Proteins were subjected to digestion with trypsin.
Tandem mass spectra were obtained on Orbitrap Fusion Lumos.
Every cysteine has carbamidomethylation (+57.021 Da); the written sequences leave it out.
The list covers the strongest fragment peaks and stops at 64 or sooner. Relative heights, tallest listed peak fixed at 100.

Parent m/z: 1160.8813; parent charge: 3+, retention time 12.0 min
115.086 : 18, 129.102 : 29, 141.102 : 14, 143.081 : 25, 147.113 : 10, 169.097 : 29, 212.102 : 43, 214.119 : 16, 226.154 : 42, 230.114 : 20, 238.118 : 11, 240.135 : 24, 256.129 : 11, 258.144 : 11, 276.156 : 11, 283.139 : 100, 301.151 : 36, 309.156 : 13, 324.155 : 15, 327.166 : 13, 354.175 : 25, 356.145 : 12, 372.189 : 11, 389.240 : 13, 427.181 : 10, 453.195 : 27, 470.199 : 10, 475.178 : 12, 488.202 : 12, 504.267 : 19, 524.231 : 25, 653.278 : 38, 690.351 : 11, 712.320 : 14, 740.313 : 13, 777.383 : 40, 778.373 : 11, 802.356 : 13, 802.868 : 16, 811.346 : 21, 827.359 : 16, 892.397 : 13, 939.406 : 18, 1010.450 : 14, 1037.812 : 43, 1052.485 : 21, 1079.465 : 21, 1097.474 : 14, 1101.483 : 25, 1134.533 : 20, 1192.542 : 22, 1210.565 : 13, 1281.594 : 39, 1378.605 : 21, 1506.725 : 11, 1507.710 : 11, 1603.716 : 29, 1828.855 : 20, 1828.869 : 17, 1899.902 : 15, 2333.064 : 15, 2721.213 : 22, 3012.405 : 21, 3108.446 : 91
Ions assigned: y1 +K = 147.113; y2 +E = 276.156; y3 +L = 389.240; y4 +D = 504.267; y5 +W = 690.351; y6 +S = 777.383; y7 +D = 892.397; y9 +EL = 1134.533; y11 +ED = 1378.605; y13 +PQ = 1603.716; y13^2 = 802.356; y15 +PK = 1828.855; y16 +A = 1899.902; y27 = 3012.405; b2 +AA = 143.081; b3 +A = 214.119; b4 +S = 301.151; b5 +A = 372.189; y1-H2O = 129.102; y2-H2O = 258.144; b4-H2O = 283.139; b5-H2O = 354.175; a2 = 115.086; AAS-H2O internal = 212.102; AAS internal = 230.114; SAP-H2O internal = 238.118; SAP internal = 256.129; PPE internal = 324.155; ASAP internal = 327.166; PEE internal = 356.145; PEEA internal = 427.181; PPEE internal = 453.195; PPEEAE internal = 653.278; PQEDEL internal = 712.320
Best candidate: AAASAPPEEAESAQASLAPKPQEDELDSWDLEK [99%]
Modified residues: none
Formula: C149H230N38O58
Calculated monoisotopic mass: 3479.6216 Da
Share of listed intensity explained: 53%
Backbone bonds with an ion: 17 of 32
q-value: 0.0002
Measured neutral mass: 3479.622 Da
Order not shown by the fragments: P7-L17, P19-K20, P21-Q22, E23-D24, E25-L26